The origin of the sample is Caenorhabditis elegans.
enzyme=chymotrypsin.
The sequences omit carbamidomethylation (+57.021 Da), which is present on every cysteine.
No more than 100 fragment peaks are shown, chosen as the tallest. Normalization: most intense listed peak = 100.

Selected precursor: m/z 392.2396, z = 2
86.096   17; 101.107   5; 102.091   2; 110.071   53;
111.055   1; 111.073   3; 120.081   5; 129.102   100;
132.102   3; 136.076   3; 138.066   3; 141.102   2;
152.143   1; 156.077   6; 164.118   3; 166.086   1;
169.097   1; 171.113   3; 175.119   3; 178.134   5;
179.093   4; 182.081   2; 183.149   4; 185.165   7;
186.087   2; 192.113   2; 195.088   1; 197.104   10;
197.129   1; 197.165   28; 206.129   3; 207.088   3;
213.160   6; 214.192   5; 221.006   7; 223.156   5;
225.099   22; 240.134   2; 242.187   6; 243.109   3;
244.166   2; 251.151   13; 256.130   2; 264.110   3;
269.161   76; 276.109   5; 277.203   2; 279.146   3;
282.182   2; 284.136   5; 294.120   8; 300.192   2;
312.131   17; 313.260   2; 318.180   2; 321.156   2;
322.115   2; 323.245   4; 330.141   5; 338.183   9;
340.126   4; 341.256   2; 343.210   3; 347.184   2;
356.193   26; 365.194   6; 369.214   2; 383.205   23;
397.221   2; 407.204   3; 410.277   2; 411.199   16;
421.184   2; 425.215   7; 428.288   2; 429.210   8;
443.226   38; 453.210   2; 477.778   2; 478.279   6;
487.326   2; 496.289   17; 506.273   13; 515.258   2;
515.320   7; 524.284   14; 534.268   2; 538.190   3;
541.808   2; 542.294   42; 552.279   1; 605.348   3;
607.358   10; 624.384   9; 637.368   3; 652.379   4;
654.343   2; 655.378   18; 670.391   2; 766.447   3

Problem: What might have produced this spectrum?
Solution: KLVSSHL
Estimated probability: 99%

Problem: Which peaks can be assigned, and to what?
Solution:
m/z 132.102: y1
m/z 269.161: y2
m/z 356.193: y3
m/z 443.226: y4
m/z 542.294: y5
m/z 655.378: y6
m/z 242.187: b2
m/z 341.256: b3
m/z 428.288: b4
m/z 515.320: b5
m/z 652.379: b6
m/z 251.151: y2-H2O
m/z 338.183: y3-H2O
m/z 425.215: y4-H2O
m/z 524.284: y5-H2O
m/z 637.368: y6-H2O
m/z 323.245: b3-H2O
m/z 410.277: b4-H2O
m/z 318.180: b6-NH3++
m/z 101.107: a1
m/z 214.192: a2
m/z 313.260: a3
m/z 487.326: a5
m/z 624.384: a6
m/z 185.165: internal LV-CO
m/z 197.104: internal SH-CO
m/z 207.088: internal SH-H2O
m/z 213.160: internal LV
m/z 225.099: internal SH
m/z 282.182: internal LVS-H2O
m/z 294.120: internal SSH-H2O
m/z 300.192: internal LVS
m/z 312.131: internal SSH
m/z 411.199: internal VSSH
m/z 86.096: Imm-L/I
m/z 110.071: Imm-H
m/z 111.073: Imm-H iso1

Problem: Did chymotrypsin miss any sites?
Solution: Cleavage was missed after L2, for a total of 1.